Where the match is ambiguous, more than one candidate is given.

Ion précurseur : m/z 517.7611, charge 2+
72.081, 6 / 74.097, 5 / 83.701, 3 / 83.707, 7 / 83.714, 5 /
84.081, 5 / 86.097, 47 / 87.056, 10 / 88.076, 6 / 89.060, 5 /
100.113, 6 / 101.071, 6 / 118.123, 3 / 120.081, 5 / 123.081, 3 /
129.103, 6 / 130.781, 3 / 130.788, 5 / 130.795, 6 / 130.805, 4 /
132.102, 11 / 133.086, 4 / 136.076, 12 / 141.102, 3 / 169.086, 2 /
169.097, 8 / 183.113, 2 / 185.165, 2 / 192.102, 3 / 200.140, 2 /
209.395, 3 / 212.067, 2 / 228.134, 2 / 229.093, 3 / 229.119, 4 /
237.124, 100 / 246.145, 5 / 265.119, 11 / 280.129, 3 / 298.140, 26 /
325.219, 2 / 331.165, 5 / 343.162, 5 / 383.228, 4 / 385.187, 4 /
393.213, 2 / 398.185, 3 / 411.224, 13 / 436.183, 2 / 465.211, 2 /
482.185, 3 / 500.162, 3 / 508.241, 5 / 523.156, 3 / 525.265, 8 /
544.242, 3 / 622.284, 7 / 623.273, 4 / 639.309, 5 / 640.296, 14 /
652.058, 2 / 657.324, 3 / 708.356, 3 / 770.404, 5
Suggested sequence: TYPAELNNI [good]
Modifications: none
Elemental formula: C46H71N11O16
Explained intensity: 62%
Bonds covered: 3 of 8
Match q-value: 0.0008
Source protein: Aryl hydrocarbon receptor (AHR, P35869)
Residues: 810-818
Order not fixed by the main ion series: T1-Y2, P3-N7
Ion assignments: a2 (237.124), immonium L/I (86.097), int(PAE) (298.140), int(PAEL) (411.224), immonium Y (136.076), b2 (265.119), y1 (132.102), immonium N (87.056), int(PAELN) (525.265), int(PA) (169.097), y3-NH3 (343.162), y2 (246.145), y7 (770.404), int(PAELNN) (639.309), y2-NH3 (229.119), int(NN) (229.093), int(PAE-H2O) (280.129), int(PA-CO) (141.102), b5-H2O (544.242), b6-H2O (657.324), y2-H2O (228.134)

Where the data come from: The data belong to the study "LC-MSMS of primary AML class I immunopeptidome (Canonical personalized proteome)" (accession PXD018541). organism=Homo sapiens. Sample details: material: leukemic blasts; clinical group: acute myeloid leukemia; extract: MHC class I peptides. Keep in mind that nobody digested this sample with a protease before measuring it. Acquired on Q Exactive HF.